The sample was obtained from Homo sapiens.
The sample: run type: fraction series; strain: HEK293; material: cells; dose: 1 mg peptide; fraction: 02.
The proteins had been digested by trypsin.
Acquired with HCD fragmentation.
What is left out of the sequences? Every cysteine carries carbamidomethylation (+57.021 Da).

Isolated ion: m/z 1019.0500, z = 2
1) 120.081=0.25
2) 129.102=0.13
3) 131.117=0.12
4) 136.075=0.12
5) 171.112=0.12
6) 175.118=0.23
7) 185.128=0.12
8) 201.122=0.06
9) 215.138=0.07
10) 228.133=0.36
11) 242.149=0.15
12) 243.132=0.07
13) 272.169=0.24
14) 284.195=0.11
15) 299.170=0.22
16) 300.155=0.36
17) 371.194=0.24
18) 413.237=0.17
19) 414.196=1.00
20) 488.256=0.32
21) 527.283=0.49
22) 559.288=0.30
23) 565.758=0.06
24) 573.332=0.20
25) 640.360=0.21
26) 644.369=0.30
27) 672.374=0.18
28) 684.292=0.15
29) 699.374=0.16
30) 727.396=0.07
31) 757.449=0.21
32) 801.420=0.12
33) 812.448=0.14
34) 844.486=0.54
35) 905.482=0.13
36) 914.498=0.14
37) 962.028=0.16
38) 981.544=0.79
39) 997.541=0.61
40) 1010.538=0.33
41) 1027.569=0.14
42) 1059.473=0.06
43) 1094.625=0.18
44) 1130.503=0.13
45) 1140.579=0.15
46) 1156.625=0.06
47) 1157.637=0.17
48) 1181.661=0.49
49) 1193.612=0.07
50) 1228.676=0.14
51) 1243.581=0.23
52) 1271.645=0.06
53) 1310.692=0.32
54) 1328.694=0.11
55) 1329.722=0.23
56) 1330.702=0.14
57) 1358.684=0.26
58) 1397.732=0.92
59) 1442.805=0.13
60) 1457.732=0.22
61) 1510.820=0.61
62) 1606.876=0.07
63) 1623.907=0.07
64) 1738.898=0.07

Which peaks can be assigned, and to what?
y1 = 175.12 | y2 = 272.17 | y5 = 573.33 | y6 = 644.37 | y7 = 757.45 | y8 = 844.49 | y9 = 981.54 | y10 = 1094.63 | y11 = 1181.66 | y12 = 1310.69 | y13 = 1397.73 | y13++ = 699.37 | y14 = 1510.82 | y15 = 1623.91 | y15++ = 812.45 | y17++ = 905.48 | y18++ = 962.03 | b2 = 228.13 | b3 = 299.17 | b4 = 414.20 | b5 = 527.28 | b6 = 640.36 | b7 = 727.40 | b11 = 1193.61 | y15-NH3 = 1606.88 | precursor-NH3++ = 1010.54 | int LA = 185.13 | int LS = 201.12 | int LAD = 300.16 | int LADI = 413.24

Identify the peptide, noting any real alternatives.
[Carbamyl]-ALADILSESLHSLATSLPR (confident)

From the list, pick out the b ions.
b2, b3, b4, b5, b6, b7 and b11.